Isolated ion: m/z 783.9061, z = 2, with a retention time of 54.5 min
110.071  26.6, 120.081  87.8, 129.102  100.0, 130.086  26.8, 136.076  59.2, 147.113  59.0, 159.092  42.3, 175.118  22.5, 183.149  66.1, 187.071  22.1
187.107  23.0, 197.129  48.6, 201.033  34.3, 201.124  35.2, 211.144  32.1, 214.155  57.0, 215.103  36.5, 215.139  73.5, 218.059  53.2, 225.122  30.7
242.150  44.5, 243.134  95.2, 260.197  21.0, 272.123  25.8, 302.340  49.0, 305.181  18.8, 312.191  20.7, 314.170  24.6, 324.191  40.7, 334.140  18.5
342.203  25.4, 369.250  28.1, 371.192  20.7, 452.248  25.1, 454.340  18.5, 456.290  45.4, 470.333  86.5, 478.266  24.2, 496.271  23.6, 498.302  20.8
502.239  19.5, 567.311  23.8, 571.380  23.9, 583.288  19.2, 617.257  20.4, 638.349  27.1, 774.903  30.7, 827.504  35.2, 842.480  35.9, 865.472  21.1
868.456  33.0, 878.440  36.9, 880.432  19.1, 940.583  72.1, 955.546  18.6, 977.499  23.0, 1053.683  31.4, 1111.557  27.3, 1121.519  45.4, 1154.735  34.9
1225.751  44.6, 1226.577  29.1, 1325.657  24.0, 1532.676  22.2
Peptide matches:
* QLVDGWTALMFSAK: high
Theoretical neutral mass: 1565.7912 Da; Mass error: +4.1 ppm; Bonds covered: 8 of 13; Order not shown by the fragments: Q1-L2, G5-W6, T7-L9, S12-A13
Assigned peaks:
- Imm-F, 120.081
- y1-H2O, 129.102
- y1-NH3, 130.086
- y1, 147.113
- Imm-W, 159.092
- y2-NH3, 201.124
- a2, 214.155
- b2-NH3, 225.122
- b2, 242.150
- internal VDG, 272.123
- y3, 305.181
- b3-NH3, 324.191
- y4, 452.248
- y5, 583.288
- prec-H2O(2+), 774.903
- y8, 868.456
- y10, 1111.557
- y11, 1226.577
- y12, 1325.657
Looks chimeric with: ELVATLLQQTPLLK, charge 2, m/z 783.98; its peaks: b2 243.134, y2 260.197, b3 342.203, y4 470.333, y5 571.380, y8 940.583, y11 1225.751

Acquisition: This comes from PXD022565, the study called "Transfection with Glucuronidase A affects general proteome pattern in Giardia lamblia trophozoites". Organism(s): Giardia duodenalis assemblage B. The sample: strain: WBC6; material: trophozoites; genotype: wild type (untransfected); medium: modified TYI-S-33. Digest: trypsin. Instrument and fragmentation method: Q Exactive HF, HCD.